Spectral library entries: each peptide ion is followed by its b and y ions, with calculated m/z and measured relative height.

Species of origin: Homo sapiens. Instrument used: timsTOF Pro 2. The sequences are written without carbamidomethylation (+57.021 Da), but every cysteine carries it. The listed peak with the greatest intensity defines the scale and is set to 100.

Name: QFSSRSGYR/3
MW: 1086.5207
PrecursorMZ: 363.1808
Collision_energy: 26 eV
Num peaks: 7
363.188 100 y6 2+
395.204 50 y3
406.704 53 y7 2+
450.198 32 b4
480.238 53 y8 2+
482.236 59 y4
638.337 41 y5

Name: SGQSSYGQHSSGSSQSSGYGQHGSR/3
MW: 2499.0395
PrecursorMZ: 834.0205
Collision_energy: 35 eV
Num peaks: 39
319.172 69 y3
360.151 52 b4
402.691 81 y7 2+
456.231 55 y4
474.718 57 y9 2+
518.234 51 y10 2+
582.239 22 b12 2+
584.290 64 y5
610.247 56 b6
625.755 62 b13 2+
641.311 100 y6
669.271 59 b14 2+
733.301 88 b15 2+
741.322 48 y15 2+
776.817 68 b16 2+
784.838 62 y16 2+
795.327 33 b8
804.375 40 y7
848.843 69 b18 2+
853.367 44 y17 2+
861.396 67 y8
917.397 68 y18 2+
930.375 70 b19 2+
932.386 46 b9
945.907 73 y19 2+
948.428 66 y9
1022.915 46 b21 2+
1027.439 52 y20 2+
1035.460 9 y10
1070.955 28 y21 2+
1091.444 56 b22 2+
1106.450 65 b11
1163.471 70 b12
1250.503 22 b13
1250.551 23 y12
1337.535 23 b14
1394.604 19 y14
1465.594 37 b15
1552.626 21 b16

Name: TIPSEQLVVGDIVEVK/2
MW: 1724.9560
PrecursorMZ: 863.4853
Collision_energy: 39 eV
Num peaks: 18
312.192 56 b3
375.224 56 y3
399.224 49 b4
474.292 73 y4
587.376 63 y5
656.325 59 b6
702.403 41 y6
759.425 100 y7
769.409 43 b7
858.493 31 y8
868.477 38 b8
957.562 37 y9
967.546 40 b9
1070.646 17 y10
1198.704 34 y11
1351.747 81 b13
1480.789 28 b14
1511.832 18 y14

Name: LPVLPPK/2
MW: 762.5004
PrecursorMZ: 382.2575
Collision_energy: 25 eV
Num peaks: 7
244.166 43 y2
310.213 32 b3
341.218 100 y3
423.297 40 b4
454.302 55 y4
553.371 56 y5
650.424 88 y6

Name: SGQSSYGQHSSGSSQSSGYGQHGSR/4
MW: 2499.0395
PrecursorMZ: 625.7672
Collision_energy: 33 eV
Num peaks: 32
273.119 29 b3
292.649 23 y5 2+
319.172 25 y3
360.151 37 b4
402.691 31 y7 2+
431.202 49 y8 2+
447.183 21 b5
456.231 37 y4
466.696 29 b9 2+
474.718 25 y9 2+
510.212 28 b10 2+
518.234 38 y10 2+
582.263 30 y11 2+
584.290 20 y5
625.755 22 b13 2+
625.779 43 y12 2+
641.311 100 y6
669.295 28 y13 2+
697.806 25 y14 2+
733.301 26 b15 2+
784.838 45 y16 2+
795.327 21 b8
804.375 45 y7
820.333 23 b17 2+
853.367 29 y17 2+
861.396 24 y8
945.907 32 y19 2+
948.428 32 y9
1019.418 14 b10
1035.460 39 y10
1106.450 15 b11
1163.519 4 y11

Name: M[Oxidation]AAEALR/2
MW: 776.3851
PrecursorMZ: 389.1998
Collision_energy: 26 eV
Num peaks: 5
288.203 82 y2
359.240 100 y3
488.283 57 y4
559.320 73 y5
630.357 59 y6